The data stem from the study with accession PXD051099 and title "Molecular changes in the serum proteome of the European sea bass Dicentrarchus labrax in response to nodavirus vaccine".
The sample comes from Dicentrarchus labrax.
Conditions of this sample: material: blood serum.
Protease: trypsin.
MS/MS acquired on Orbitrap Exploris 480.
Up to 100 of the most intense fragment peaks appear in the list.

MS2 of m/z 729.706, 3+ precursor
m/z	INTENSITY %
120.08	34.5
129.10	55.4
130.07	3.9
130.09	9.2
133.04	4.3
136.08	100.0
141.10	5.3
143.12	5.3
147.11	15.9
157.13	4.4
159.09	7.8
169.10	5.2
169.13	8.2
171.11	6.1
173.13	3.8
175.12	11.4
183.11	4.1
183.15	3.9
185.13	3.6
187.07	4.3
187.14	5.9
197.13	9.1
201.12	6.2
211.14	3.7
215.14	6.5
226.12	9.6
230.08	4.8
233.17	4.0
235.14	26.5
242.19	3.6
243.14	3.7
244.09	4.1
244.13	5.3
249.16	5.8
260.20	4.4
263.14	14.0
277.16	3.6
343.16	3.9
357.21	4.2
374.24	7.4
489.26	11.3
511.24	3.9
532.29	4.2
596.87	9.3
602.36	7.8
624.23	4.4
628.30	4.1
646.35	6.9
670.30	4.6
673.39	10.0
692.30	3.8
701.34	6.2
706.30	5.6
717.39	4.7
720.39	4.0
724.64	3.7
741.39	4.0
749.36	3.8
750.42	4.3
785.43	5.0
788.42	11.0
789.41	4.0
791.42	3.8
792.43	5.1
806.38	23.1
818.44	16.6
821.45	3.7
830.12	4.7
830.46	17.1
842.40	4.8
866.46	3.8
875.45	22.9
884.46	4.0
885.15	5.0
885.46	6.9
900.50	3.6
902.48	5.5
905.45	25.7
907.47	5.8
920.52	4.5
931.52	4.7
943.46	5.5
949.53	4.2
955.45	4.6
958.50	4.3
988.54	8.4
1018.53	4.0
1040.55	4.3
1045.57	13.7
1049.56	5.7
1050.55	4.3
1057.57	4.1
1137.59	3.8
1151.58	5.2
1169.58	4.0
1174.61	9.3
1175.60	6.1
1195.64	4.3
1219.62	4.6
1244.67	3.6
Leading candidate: VNEDGLILSNNIVGSLNEMR [probable]
Modifications: none; Molecular formula: C91H155N27O33S; Calculated monoisotopic mass: 2186.1001 Da; Matched intensity: 11%; Order not fixed by the main ion series: V1-E3, D4-L6, L8-N11, S15-M19
What each peak is: 175.12 [y1], 749.36 [y6], 806.38 [y7], 905.45 [y8], 1018.53 [y9], 343.16 [b3], 628.30 [b6], 741.39 [b7], 1169.58 [b11], 1151.58 [b11-H2O]